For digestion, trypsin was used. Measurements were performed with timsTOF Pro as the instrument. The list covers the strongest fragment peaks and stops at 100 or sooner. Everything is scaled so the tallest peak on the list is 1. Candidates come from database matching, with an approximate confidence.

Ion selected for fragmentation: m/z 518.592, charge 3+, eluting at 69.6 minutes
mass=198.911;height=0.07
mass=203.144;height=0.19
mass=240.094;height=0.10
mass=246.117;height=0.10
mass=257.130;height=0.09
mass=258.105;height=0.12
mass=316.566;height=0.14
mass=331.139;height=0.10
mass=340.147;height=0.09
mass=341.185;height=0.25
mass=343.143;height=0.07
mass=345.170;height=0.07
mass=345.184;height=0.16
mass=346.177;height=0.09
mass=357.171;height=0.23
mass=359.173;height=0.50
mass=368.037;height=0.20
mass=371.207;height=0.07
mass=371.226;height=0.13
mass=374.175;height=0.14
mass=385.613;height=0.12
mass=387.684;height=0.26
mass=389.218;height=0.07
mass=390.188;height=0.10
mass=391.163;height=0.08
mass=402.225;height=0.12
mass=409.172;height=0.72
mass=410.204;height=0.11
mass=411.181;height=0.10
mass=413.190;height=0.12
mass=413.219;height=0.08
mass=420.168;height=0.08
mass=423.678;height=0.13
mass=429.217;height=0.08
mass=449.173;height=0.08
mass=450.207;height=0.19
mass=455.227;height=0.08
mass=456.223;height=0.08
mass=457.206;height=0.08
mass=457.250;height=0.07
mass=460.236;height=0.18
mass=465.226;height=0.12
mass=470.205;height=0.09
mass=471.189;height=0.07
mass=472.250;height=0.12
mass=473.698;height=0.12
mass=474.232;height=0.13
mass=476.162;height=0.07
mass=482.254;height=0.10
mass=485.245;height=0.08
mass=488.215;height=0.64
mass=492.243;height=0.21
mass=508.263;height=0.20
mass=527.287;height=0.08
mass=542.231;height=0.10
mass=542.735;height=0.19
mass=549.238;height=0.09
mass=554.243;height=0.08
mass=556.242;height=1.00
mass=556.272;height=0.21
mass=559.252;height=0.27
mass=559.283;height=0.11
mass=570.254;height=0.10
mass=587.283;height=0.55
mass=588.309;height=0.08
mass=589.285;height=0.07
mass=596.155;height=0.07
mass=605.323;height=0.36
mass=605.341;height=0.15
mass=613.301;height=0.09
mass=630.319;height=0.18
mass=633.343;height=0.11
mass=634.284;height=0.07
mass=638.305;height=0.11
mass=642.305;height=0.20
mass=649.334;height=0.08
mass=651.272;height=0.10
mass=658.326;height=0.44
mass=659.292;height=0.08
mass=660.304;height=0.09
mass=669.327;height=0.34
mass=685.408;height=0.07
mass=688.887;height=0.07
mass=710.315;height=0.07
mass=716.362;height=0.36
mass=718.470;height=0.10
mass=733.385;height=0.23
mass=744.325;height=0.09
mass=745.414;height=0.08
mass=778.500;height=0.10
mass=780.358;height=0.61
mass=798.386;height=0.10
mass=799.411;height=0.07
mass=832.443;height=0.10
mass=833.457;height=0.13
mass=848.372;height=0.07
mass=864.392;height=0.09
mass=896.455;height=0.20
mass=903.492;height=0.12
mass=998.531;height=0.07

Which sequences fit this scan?
#1 MVQEVAVQLFM[Oxidation]DK | high, 99%

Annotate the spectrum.
409.172 -> y3 +M[Oxidation]DK, 556.242 -> y4 +F, 669.327 -> y5 +L, 896.455 -> y7 +VQ, 359.173 -> b3 +MVQ, 488.215 -> b4 +E, 587.283 -> b5 +V, 658.326 -> b6 +A, 998.531 -> b9 +VQL, 391.163 -> y3-H2O, 492.243 -> y4-CH4SO, 605.323 -> y5-CH4SO, 733.385 -> y6-CH4SO, 780.358 -> y6-NH3, 390.188 -> y6-H2O 2+, 903.492 -> y8-CH4SO, 470.205 -> b4-H2O, 471.189 -> b4-NH3, 570.254 -> b5-NH3, 389.218 -> internal QLF

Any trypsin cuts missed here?
No.

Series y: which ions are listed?
y3, y4, y5 and y7.

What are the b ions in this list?
b3, b4, b5, b6 and b9.